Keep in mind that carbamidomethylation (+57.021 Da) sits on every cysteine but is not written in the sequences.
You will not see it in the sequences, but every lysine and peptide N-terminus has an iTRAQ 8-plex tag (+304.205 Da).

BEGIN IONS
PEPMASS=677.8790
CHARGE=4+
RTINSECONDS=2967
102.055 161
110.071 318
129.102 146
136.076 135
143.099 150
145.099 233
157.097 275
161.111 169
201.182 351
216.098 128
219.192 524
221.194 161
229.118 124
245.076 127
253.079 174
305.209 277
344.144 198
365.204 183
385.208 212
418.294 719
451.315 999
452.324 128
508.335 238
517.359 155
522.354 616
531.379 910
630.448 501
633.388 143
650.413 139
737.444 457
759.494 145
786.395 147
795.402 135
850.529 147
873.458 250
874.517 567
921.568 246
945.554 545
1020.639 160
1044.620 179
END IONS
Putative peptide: LIVEDAVNDDNSVVALSQAK - firm, 99%
Modifications: only the fixed ones | Elemental formula: C103[13C]14H198N30[15N]2O40 | Error: +0.6 ppm | Intensity explained: 62% | Bonds covered: 14 of 19 | Protein: vesicle-fusing ATPase (C7M84_002897, A0A423TPP0) | Protein positions: 21-40 | Taxon: Penaeus vannamei | Observed mass: 2707.487 Da | Order taken from the database: N8-V13
Peak identities:
mz,ion
102.055,imm E
216.098,internal SQ
229.118,internal VE
245.076,internal ED
344.144,internal VED
418.294,b1
451.315,y1
522.354,y2
531.379,b2
630.448,b3
633.388,y3-NH3
650.413,y3
737.444,y4
759.494,b4
850.529,y5
874.517,b5
921.568,y6
945.554,b6
1020.639,y7
1044.620,b7

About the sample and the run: The sample was obtained from Penaeus vannamei. Sample details: material: hepatopancreas; treatment: white spot syndrome virus infection; time: 12 h post infection. The peptides come from proteins digested with trypsin. Spectrometer: Q Exactive HF.